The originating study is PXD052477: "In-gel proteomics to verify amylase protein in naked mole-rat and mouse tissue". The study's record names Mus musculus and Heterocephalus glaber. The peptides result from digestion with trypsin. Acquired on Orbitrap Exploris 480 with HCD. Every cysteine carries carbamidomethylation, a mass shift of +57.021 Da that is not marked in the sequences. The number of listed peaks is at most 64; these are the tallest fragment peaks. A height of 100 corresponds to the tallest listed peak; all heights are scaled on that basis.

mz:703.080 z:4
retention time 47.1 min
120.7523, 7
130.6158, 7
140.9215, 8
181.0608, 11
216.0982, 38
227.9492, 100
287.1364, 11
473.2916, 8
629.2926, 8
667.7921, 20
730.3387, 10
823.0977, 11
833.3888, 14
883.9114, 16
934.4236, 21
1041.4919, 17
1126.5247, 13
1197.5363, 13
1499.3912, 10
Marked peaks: 216.0982 -> b2; 287.1364 -> b3; 629.2926 -> y4; 667.7921 -> y10 2+; 730.3387 -> y5; 833.3888 -> y13 2+; 883.9114 -> y14 2+; 934.4236 -> y15 2+; 1041.4919 -> y17 2+; 1126.5247 -> y19 2+; 1197.5363 -> y9
Possible peptides:
- SQAAAEGLDVTTFLAHNDTHTFFCR: 0.90
Mods: only the fixed ones; Theoretical neutral mass: 2808.2926 Da; Explained intensity: 53%; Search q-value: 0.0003; Protein match: Glycerate kinase (GLYCTK, G5AXM5); Protein's organism: Heterocephalus glaber